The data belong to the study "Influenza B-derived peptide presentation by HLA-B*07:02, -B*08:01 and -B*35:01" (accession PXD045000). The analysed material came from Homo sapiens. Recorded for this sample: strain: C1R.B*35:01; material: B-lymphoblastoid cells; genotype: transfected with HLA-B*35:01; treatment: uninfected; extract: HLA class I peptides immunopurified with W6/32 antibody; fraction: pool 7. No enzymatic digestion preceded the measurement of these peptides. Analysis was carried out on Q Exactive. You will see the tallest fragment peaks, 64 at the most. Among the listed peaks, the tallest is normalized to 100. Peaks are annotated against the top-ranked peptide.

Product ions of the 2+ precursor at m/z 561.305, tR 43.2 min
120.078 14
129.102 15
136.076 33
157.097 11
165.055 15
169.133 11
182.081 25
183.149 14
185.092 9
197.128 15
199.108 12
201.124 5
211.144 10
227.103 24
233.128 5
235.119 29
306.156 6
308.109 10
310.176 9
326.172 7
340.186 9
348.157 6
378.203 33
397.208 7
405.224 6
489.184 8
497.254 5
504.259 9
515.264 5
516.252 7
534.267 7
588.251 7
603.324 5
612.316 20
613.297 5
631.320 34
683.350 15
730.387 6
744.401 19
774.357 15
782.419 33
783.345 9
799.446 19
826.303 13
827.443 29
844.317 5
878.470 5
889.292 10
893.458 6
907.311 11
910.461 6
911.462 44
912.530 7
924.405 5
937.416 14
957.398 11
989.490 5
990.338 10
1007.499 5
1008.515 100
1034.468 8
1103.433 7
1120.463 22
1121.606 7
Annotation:
imm. Y	136.076
int. PV-CO	169.133
y1	182.081
a2	183.149
int. PV	197.128
int. PE-CO	199.108
b2	211.144
int. PE	227.103
int. PH	235.119
int. APH	306.156
int. PEV	326.172
b3	340.186
y3	378.203
int. PEVA	397.208
int. VAPH	405.224
y4-H2O	497.254
y4	515.264
y5	612.316
int. PEVAPH	631.320
y6	683.350
b7	744.401
y7	782.419
y8-H2O	893.458
y8	911.462
y9	1008.515
p	1121.606
Match: LPEVAPHPVY
Confidence in the match: 0.99
Close rivals: n/a
Calculated monoisotopic mass: 1120.5917 Da | Share of listed intensity explained: 59% | Bonds covered: 8 of 9 | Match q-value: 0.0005 | From protein: Phosphatidylinositol 4,5-bisphosphate 3-kinase catalytic subunit delta isoform (PIK3CD, O00329) | Position in protein: 475-484 | Organism: Homo sapiens | Measured neutral mass: 1120.595 Da